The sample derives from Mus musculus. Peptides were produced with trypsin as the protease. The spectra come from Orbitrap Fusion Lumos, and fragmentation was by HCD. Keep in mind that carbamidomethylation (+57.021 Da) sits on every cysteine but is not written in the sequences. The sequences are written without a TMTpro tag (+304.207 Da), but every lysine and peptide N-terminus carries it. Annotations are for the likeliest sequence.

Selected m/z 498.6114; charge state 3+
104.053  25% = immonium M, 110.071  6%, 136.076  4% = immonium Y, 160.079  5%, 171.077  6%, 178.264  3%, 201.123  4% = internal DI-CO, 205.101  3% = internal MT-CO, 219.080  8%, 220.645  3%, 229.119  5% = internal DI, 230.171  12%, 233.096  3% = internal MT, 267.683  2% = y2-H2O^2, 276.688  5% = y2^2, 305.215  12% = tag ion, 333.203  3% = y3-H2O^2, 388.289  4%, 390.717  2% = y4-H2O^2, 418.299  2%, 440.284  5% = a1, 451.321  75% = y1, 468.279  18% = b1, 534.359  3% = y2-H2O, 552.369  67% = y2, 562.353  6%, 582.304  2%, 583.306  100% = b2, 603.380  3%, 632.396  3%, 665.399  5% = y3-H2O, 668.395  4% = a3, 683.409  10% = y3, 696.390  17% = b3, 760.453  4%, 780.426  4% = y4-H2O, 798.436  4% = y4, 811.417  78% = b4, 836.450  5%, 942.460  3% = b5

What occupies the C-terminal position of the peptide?
Lysine, written K.

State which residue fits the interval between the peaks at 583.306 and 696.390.
The interval measures 113.084 and matches leucine or isoleucine (L/I), residue mass 113.084.

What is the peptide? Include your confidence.
1. YDIDMTK (confident, 99%)

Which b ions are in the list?
b1, b2, b3, b4 and b5.

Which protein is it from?
NADH dehydrogenase [ubiquinone] iron-sulfur protein 8, mitochondrial (Ndufs8, Q8K3J1), residues 145 to 151.

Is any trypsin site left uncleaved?
No, none.

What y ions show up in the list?
y1, y2, y3 and y4.